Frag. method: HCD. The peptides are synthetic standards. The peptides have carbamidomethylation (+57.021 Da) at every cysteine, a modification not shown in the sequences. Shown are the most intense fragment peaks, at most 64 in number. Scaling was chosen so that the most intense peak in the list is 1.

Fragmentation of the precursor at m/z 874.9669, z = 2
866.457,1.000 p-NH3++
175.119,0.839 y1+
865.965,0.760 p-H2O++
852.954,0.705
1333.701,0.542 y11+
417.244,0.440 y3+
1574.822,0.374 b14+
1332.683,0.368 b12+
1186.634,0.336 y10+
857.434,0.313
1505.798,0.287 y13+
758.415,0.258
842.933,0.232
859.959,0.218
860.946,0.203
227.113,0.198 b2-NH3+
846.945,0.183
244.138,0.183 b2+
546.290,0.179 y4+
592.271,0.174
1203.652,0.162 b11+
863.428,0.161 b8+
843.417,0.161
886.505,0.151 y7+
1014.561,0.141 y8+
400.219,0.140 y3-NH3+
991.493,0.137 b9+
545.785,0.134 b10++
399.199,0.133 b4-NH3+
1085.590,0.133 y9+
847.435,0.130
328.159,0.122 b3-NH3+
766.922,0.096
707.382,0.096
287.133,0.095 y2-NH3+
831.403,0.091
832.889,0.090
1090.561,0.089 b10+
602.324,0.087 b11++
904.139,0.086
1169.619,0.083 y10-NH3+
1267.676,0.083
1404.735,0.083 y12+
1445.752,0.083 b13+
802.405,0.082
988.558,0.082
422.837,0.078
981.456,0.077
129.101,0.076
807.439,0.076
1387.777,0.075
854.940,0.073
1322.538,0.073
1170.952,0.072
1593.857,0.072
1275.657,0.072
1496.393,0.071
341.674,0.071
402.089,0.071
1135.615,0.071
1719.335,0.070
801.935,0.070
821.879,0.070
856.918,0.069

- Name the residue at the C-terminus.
  Arginine, i.e. R.

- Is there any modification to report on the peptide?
  No, nothing to report.

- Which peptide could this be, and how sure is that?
  SRTAFTAQQVLELER
Chance of being right: 0.99

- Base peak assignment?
  Peak at m/z 866.457, assigned p-NH3++: the whole peptide after loss of ammonia.

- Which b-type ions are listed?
  b2, b8, b9, b10, b11, b12, b13 and b14.

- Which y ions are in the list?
  y1, y3, y4, y7, y8, y9, y10, y11, y12 and y13.

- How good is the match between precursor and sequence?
  The m/z calculates to 874.9681, so the error is -1.4 ppm.